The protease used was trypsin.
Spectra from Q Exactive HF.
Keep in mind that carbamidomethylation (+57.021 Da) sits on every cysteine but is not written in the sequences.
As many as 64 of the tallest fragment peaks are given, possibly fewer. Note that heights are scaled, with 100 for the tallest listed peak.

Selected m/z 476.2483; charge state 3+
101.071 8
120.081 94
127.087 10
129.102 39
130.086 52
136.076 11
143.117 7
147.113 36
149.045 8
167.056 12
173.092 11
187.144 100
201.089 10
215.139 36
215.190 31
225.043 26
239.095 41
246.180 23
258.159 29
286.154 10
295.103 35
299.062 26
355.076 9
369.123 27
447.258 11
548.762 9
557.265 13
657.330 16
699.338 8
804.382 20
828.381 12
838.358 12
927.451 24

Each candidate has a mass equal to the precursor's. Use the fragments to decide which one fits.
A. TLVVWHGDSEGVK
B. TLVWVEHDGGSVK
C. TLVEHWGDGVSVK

The answer is B.

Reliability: secure
Ion assignments: 147.113 y1, 246.180 y2, 447.258 y5, 699.338 y7, 828.381 y8, 927.451 y9, 557.265 y10++, 215.139 b2, 129.102 y1-H2O, 130.086 y1-NH3, 548.762 y10-NH3++, 187.144 a2